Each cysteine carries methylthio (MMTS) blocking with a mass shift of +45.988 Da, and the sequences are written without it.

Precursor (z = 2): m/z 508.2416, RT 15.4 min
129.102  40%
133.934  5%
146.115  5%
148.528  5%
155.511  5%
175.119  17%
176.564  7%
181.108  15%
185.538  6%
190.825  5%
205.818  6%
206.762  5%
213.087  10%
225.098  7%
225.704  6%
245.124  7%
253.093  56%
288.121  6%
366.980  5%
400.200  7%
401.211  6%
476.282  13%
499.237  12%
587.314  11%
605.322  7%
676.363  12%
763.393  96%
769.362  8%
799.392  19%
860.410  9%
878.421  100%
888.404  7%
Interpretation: HDSAETISR (confident)
Modifications: none; Matched intensity: 67%; Backbone bonds with an ion: 6 of 8; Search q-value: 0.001
Ion assignments:
175.119  y1
476.282  y4
605.322  y5
676.363  y6
763.393  y7
878.421  y8
253.093  b2
245.124  y2-NH3
587.314  y5-H2O
860.410  y8-H2O
225.098  a2
499.237  p-H2O 2+
288.121  SAE internal

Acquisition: The sample derives from Marchantia polymorpha. enzyme=trypsin. Peptides were fragmented with HCD and the spectra were recorded on Orbitrap Exploris 480.